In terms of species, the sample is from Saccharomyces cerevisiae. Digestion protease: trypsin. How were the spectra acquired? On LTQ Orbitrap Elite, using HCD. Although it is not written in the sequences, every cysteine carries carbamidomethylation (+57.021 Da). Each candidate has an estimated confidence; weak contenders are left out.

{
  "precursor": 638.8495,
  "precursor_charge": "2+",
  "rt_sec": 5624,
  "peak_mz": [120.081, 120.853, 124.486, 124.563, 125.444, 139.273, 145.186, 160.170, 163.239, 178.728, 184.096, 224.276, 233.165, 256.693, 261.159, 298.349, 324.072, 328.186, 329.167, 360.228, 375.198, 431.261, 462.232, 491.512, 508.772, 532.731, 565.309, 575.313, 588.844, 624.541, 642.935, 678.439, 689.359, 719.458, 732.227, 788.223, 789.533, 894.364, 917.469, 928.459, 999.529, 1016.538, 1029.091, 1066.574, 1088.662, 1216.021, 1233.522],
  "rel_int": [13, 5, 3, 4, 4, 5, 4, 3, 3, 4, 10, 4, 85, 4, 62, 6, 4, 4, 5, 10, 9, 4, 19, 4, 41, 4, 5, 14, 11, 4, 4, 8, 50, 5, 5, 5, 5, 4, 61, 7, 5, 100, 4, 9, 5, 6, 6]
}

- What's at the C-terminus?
  Lysine, i.e. K.

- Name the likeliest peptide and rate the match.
  1. FIVK(+100.02)NLSNGGK - fairly high

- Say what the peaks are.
  375.198 [y4], 462.232 [y5], 575.313 [y6], 689.359 [y7], 917.469 [y8], 565.309 [y10++], 261.159 [b2], 360.228 [b3], 1016.538 [b8], 508.772 [b8++], 233.165 [a2], 328.186 [internal-VK(+100.02)], 120.081 [imm. F]

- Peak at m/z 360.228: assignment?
  The ion observed at m/z 360.228 is b3. It represents the first 3 residues (FIV), charge 1+.

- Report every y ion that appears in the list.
  y4, y5, y6, y7, y8 and y10.

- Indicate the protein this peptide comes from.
  Superoxide dismutase [Mn], mitochondrial (SOD2, P00447), residues 161 to 171.

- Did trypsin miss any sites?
  None were missed.